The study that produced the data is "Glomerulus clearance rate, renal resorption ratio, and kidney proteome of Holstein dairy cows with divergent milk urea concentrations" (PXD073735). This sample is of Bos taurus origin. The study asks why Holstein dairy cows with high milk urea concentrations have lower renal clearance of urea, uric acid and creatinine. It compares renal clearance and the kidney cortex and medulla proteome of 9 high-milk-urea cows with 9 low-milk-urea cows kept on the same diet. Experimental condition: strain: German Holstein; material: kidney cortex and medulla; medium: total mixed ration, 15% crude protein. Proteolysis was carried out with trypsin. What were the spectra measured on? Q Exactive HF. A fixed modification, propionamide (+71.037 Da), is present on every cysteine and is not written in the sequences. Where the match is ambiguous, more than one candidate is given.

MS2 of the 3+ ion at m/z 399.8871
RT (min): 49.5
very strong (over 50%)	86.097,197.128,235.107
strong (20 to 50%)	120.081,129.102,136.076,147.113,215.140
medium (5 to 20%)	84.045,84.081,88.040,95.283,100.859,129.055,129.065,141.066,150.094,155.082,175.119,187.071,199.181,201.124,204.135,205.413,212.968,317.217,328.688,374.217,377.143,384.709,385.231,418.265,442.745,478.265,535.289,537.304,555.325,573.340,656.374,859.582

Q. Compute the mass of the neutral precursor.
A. 1196.639 Da, which is the difference m/z − 1.00728 multiplied by 3.

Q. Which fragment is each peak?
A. {"147.11": "y1+ +K", "418.27": "y4+ +ALS", "555.33": "y5+ +H", "656.37": "y6+ +T", "328.69": "y6++", "385.23": "y7++ +I", "442.75": "y8++ +D", "478.27": "y9++ +A", "129.10": "y1-H2O+", "201.12": "y4-NH3++", "215.14": "a2+", "84.05": "imm(E-H2O)", "84.08": "imm(K-NH3)", "86.10": "imm(L/I)", "88.04": "imm(D)"}

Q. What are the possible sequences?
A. EIADITHALSK [very high]

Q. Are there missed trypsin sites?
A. No missed sites.